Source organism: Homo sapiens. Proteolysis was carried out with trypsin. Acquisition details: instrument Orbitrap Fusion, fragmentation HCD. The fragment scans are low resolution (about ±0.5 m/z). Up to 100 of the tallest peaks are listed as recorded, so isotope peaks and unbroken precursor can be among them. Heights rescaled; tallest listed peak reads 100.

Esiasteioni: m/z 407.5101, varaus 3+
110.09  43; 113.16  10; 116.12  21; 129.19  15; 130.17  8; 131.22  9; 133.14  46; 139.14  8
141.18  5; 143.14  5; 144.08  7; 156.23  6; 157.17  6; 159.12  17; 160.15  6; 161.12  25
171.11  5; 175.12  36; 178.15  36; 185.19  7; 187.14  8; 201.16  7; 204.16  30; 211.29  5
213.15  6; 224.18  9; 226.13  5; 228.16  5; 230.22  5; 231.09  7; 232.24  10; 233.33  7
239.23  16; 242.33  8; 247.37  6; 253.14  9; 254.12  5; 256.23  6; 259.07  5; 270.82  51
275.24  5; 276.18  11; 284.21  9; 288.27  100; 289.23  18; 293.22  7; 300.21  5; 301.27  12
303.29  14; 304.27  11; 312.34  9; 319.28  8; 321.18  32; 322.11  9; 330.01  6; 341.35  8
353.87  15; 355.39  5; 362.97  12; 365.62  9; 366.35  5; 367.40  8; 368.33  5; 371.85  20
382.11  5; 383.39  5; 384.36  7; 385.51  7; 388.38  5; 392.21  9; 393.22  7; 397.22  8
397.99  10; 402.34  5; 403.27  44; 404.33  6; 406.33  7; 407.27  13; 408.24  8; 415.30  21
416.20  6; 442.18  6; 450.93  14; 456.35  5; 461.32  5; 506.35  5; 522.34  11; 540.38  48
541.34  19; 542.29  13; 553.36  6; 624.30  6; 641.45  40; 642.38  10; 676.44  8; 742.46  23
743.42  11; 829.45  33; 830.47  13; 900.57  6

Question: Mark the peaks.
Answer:
mz,ion
110.09,imm H
133.14,a1
157.17,y1-H2O
175.12,y1
270.82,y4^2+
288.27,y2
293.22,a2
312.34,y5-H2O^2+
321.18,b2 or y5^2+
371.85,y6^2+
392.21,b3
403.27,y3
404.33,y3 iso1
415.30,y7^2+
450.93,y8^2+
540.38,y4
541.34,y4 iso1
641.45,y5
642.38,y5 iso1
742.46,y6
743.42,y6 iso1
829.45,y7
830.47,y7 iso1
900.57,y8

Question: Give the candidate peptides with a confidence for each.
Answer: C(+57.02)C(+57.02)ASTTHDLR - 0.99

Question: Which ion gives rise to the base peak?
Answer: m/z: 288.27 | Ion: y2 | Description: the last 2 residues (LR), charge 1+

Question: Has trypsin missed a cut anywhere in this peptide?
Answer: Missed sites: 0.

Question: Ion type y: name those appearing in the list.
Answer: y1, y2, y3, y4, y5, y6, y7 and y8.

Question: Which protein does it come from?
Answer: Bile acid-CoA:amino acid N-acyltransferase (BAAT, Q14032), residues 372 to 381.